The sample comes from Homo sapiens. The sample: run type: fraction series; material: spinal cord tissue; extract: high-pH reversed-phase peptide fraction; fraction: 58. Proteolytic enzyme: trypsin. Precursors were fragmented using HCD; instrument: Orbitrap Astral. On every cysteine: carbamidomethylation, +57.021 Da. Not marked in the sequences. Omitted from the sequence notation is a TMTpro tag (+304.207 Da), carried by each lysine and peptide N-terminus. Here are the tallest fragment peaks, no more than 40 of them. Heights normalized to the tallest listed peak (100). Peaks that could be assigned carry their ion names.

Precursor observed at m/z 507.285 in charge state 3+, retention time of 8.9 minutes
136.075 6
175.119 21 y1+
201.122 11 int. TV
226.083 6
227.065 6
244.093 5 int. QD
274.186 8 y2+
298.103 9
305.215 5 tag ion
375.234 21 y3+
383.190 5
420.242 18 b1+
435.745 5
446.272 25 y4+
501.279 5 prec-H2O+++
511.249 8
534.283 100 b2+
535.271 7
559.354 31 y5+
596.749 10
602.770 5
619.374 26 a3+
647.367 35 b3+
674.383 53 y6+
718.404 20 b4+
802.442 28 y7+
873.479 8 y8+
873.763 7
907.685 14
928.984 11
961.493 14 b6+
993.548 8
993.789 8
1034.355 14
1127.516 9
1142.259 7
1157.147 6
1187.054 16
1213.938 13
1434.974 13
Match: DNLAQDLATVR
Probability: 0.99
Other possibilities: none
Modifications: only the fixed ones | Calculated mass: 1518.8327 Da | Bond coverage: 10 of 10 | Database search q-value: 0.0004 | Taxon: Homo sapiens | Neutral mass: 1518.833 Da | Residues the ladder does not order: none